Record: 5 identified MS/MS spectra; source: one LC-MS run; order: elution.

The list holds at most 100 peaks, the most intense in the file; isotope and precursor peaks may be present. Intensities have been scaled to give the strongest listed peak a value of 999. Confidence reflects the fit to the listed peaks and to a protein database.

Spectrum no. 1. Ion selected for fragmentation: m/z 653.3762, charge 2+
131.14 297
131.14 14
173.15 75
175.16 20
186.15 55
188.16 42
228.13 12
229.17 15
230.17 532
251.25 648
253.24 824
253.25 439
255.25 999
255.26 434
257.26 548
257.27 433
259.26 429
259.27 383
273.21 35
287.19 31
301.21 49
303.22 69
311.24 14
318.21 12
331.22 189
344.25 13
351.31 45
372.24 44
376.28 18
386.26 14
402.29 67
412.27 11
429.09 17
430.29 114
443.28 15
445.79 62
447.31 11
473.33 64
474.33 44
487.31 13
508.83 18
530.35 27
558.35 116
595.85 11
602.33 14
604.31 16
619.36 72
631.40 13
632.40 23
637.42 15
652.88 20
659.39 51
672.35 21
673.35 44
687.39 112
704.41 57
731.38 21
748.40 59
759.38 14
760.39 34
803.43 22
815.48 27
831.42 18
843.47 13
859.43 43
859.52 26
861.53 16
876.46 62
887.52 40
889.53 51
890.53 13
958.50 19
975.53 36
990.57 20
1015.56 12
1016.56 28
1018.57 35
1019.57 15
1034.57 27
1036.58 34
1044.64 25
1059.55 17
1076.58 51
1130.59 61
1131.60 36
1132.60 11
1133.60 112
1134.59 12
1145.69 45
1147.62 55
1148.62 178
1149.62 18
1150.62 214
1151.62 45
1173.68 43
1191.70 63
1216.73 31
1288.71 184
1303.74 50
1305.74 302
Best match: (+229.16)-TVQEK(+229.16)EN
Confidence in the match: fairly confident, 90%
Interpreted peaks: 230.17 -> cleaved tag, 1305.74 -> precursor, 131.14 -> reporter ion, 331.22 -> b1, 558.35 -> b3, 430.29 -> b2, 687.39 -> b4, 619.36 -> y3, 303.22 -> a1, 402.29 -> a2, 876.46 -> y5, 748.40 -> y4, 659.39 -> a4, 1145.69 -> a6, 859.43 -> y5-17, 1173.68 -> b6, 975.53 -> y6, 530.35 -> a3, 1044.64 -> b5, 731.38 -> y4-17, 958.50 -> y6-17, 131.14 -> reporter ion, 602.33 -> y3-17, 412.27 -> b2-18

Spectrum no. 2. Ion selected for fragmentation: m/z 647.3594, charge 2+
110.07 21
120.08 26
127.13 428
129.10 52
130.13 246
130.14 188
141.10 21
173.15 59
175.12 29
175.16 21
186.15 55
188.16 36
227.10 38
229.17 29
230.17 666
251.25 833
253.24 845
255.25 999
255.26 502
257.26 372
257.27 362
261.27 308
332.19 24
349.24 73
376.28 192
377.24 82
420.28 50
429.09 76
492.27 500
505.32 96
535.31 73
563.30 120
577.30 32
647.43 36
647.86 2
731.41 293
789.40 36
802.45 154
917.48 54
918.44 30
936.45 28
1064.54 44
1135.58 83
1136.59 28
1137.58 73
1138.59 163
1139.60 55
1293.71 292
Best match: (+229.16)-FDAPEEK(+229.16)
Confidence in the match: confident, 99%
Interpreted peaks: 230.17 -> cleaved tag, 492.27 -> b2, 127.13 -> reporter ion, 731.41 -> y4, 1293.71 -> precursor, 130.13 -> reporter ion, 376.28 -> y1, 130.14 -> reporter ion, 802.45 -> y5, 563.30 -> b3, 505.32 -> y2, 377.24 -> b1, 349.24 -> a1, 535.31 -> a3, 917.48 -> y6, 789.40 -> b5, 918.44 -> b6, 120.08 -> imm. F

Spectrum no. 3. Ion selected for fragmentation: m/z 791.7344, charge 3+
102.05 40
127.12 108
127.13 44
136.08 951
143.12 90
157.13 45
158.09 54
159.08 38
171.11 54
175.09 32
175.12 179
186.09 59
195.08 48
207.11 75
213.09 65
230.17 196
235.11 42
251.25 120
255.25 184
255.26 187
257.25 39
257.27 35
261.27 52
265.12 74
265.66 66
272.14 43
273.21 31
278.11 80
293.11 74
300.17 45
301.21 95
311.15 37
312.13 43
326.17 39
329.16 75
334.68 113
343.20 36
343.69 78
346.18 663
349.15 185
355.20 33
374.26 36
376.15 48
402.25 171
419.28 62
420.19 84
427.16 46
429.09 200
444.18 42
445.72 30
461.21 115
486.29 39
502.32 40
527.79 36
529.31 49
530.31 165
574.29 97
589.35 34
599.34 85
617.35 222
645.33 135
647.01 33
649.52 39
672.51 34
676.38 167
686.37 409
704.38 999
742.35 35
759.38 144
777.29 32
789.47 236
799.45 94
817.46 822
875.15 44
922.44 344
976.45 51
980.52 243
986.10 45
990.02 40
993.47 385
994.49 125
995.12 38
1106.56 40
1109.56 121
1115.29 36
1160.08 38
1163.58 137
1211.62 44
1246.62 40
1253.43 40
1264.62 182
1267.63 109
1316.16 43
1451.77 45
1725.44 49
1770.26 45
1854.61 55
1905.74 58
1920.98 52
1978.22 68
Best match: (+229.16)-ATQSSLYETGIAYNAIDGNR
Confidence in the match: confident, 99%
Interpreted peaks: 704.38 -> b5, 136.08 -> imm. Y, 817.46 -> b6, 346.18 -> y3, 686.37 -> b5-18, 993.47 -> y9, 922.44 -> y8, 980.52 -> b7, 789.47 -> a6, 617.35 -> b4, 230.17 -> cleaved tag, 349.15 -> int. AYN, 1264.62 -> y12, 175.12 -> y1, 402.25 -> b2, 676.38 -> a5, 530.31 -> b3, 759.38 -> y7, 1163.58 -> y11, 645.33 -> y6, 1109.56 -> b8, 461.21 -> y4, 1267.63 -> b10, 127.12 -> reporter ion, 574.29 -> y5, 301.21 -> b1, 799.45 -> b6-18, 143.12 -> int. GI-28, 599.34 -> b4-18, 420.19 -> int. AYNA, 278.11 -> int. YN, 329.16 -> y3-17, 207.11 -> int. AY-28, 293.11 -> int. YE, 265.12 -> int. YE-28, 186.09 -> int. NA, 171.11 -> int. GI, 158.09 -> y1-17, 976.45 -> y9-17, 1451.77 -> b12, 127.13 -> reporter ion, 272.14 -> y2-17, 235.11 -> int. AY, 444.18 -> y4-17, 102.05 -> imm. E, 1246.62 -> y12-18, 502.32 -> a3, 1106.56 -> y10, 159.08 -> int. TG, 374.26 -> a2, 343.20 -> int. TGIA, 742.35 -> y7-17, 589.35 -> a4, 273.21 -> a1

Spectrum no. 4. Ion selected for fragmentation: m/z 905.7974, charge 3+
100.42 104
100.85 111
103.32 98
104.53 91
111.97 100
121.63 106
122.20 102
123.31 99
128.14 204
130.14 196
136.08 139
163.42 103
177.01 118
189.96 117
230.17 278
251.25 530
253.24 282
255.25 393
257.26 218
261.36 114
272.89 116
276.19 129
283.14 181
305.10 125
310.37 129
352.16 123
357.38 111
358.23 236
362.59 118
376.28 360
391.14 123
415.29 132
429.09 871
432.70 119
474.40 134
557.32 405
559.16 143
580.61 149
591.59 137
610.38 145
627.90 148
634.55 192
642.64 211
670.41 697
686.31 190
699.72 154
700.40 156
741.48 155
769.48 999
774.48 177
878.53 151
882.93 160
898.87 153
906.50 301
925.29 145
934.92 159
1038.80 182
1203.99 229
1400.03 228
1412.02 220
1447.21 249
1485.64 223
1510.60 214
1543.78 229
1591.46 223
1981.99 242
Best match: (+229.16)-QQAIVPGQC(+57.02)YELEDGTSSFK(+229.16)
Confidence in the match: fairly confident, 90%
Interpreted peaks: 769.48 -> b5, 670.41 -> b4, 557.32 -> b3, 376.28 -> y1, 230.17 -> cleaved tag, 358.23 -> b1, 128.14 -> reporter ion, 130.14 -> reporter ion, 283.14 -> int. PGQ, 741.48 -> a5, 610.38 -> y3, 136.08 -> imm. Y

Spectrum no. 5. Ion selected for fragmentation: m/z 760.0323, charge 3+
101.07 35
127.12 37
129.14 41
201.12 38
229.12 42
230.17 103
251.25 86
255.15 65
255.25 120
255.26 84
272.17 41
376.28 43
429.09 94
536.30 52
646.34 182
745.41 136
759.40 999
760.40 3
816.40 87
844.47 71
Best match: (+229.16)-WTEVVQDC(+57.02)SQAVEMNPR
Confidence in the match: fairly confident, 90%
Interpreted peaks: 646.34 -> b3, 745.41 -> b4, 230.17 -> cleaved tag, 816.40 -> y7, 844.47 -> b5, 255.15 -> y2-17, 229.12 -> int. EV, 129.14 -> reporter ion, 272.17 -> y2, 201.12 -> int. EV-28, 127.12 -> reporter ion, 101.07 -> imm. Q

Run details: Material from Cyprinodon variegatus was analysed. Conditions of this sample: run type: fraction series; material: liver; sex: male; TMT mix: 5 ethinyl estradiol 100 ng/L pools and 5 solvent control (DMSO) pools; time: 7 days exposure. The sample was digested using trypsin. Instrument | LTQ Orbitrap Elite.